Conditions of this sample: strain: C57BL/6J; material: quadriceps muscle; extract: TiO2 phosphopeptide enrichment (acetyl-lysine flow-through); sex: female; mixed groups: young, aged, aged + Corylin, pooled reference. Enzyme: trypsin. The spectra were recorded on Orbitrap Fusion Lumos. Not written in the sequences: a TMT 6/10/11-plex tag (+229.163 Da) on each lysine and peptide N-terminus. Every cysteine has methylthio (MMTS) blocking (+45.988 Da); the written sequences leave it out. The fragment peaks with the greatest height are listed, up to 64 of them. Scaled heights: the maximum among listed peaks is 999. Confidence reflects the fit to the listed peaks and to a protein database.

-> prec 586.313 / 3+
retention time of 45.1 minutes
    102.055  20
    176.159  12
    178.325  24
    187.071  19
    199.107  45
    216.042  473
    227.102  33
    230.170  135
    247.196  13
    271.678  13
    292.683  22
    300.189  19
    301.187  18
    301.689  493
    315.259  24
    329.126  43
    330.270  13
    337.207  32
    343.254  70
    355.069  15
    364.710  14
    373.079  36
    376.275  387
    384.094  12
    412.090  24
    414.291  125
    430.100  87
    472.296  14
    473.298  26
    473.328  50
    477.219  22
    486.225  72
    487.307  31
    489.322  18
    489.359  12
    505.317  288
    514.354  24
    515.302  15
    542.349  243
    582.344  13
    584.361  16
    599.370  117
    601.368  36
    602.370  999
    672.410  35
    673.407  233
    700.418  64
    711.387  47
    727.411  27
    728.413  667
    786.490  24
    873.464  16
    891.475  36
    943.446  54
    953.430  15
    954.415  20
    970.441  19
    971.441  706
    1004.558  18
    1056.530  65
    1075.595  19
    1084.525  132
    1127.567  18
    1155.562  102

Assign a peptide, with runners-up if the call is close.
LAQGEY(+79.97)IAPEK
Assignment confidence: 99%

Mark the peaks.
102.055 is immonium E | 187.071 is int. GE | 199.107 is int. PE-CO | 216.042 is immonium Y(ph) | 227.102 is int. PE | 230.170 is whole tag | 292.683 is y3-H2O++ | 301.689 is y3++ | 315.259 is a1 | 337.207 is y4++ | 343.254 is b1 | 355.069 is int. EY(+79.97)-H2O | 373.079 is int. EY(+79.97) | 376.275 is y1 | 412.090 is int. GEY(+79.97)-H2O | 414.291 is b2 | 430.100 is int. GEY(+79.97) | 487.307 is y2-H2O | 505.317 is y2 | 514.354 is a3 | 542.349 is b3 | 582.344 is b4-NH3 | 584.361 is y3-H2O | 599.370 is b4 | 602.370 is y3 | 673.407 is y4 | 700.418 is a5 | 711.387 is b5-NH3 | 728.413 is b5 | 786.490 is y5 | 943.446 is a6 | 953.430 is b6-H2O | 954.415 is b6-NH3 | 971.441 is b6 | 1056.530 is a7 | 1084.525 is b7 | 1127.567 is a8 | 1155.562 is b8

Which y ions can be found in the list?
y1, y2, y3, y4 and y5.

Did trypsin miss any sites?
None.

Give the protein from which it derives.
Long-chain-fatty-acid--CoA ligase 1 (Acsl1, P41216), residues 563 to 573; it is shared, with other genes numbering 1.